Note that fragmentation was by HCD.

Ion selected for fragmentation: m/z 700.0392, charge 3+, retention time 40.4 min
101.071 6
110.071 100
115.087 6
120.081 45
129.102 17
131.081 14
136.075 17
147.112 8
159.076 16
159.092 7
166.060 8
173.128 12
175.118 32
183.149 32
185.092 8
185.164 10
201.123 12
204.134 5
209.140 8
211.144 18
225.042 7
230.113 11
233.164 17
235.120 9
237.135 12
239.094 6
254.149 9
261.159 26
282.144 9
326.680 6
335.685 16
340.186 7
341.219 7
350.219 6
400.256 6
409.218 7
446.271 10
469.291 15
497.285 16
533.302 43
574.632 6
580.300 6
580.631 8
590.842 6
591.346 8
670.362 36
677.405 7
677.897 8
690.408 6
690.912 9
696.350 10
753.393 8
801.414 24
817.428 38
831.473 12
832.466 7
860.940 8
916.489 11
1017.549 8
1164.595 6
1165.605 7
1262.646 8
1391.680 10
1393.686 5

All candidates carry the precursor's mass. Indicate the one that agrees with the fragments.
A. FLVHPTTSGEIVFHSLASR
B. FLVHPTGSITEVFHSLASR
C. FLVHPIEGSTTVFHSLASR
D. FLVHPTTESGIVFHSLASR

Candidate C: FLVHPIEGSTTVFHSLASR. Totals of matched b and y ions: 11 for A, 11 for B, 15 for C and 11 for D.

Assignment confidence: 99%
Identified fragments:
ion	m/z
imm(H)	110.071
imm(F)	120.081
y5	533.302
y7	817.428
y6	670.362
y1	175.118
internal PI-CO	183.149
b2	261.159
y15++	801.414
internal PI	211.144
a2	233.164
internal AS	159.076
y6++	335.685
b4	497.285
a4	469.291
internal AS-CO	131.081
internal VH	237.135
internal TV-CO	173.128
internal TV	201.123
y8	916.489
y13	1391.680
y4	446.271
y13++	696.350
internal HP	235.120
internal VH-CO	209.140
y16+++ 13C	580.631
y16-H2O++	860.940
y9	1017.549
y12	1262.646
internal PIE	340.186
y7++	409.218
b11-H2O 13C	1165.605
internal LVH	350.219
b11-H2O	1164.595
y6-H2O++	326.680
y16+++	580.300